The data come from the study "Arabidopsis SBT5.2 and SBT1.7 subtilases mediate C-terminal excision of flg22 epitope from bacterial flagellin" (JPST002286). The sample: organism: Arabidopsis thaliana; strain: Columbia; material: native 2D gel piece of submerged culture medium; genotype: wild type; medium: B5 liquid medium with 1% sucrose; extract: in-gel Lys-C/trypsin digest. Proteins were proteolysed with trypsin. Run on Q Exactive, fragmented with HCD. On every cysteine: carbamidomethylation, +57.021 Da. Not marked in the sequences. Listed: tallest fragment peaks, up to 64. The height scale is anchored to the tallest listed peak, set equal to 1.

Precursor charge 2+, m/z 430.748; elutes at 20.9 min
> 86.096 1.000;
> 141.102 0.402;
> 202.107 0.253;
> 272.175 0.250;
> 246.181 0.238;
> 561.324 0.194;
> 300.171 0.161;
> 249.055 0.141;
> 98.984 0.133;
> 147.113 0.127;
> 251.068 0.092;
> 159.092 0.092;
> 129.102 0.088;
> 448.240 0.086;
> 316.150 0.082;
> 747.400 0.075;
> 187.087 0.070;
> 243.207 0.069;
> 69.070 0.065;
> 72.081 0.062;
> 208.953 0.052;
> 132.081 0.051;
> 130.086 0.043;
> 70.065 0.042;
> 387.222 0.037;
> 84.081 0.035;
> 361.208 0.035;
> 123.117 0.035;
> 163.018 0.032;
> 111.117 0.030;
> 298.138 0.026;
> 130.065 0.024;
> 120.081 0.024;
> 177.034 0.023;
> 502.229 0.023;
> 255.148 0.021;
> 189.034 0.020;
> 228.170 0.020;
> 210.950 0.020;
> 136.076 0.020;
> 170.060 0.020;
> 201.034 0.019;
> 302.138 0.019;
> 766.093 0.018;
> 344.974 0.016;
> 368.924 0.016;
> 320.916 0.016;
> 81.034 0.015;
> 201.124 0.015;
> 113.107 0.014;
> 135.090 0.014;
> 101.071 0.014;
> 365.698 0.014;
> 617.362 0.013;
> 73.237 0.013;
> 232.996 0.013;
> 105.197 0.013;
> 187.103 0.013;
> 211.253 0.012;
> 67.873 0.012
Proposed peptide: IWISDVK [0.99]
Modified residues: none | Calculated mass: 859.4804 Da | Explained intensity: 58% | Order not fixed by the main ion series: none
What each peak is: immonium V (72.081), immonium K-NH3 (84.081), immonium L/I (86.096), y_1-H2O (129.102), y_1-NH3 (130.086), y_1 (147.113), immonium W (159.092), int IS (201.124), y_2-H2O (228.170), y_2 (246.181), a_2 (272.175), int ISD-H2O (298.138), b_2 (300.171), int ISD (316.150), y_3 (361.208), y_4 (448.240), int WISD (502.229), y_5 (561.324), y_6 (747.400)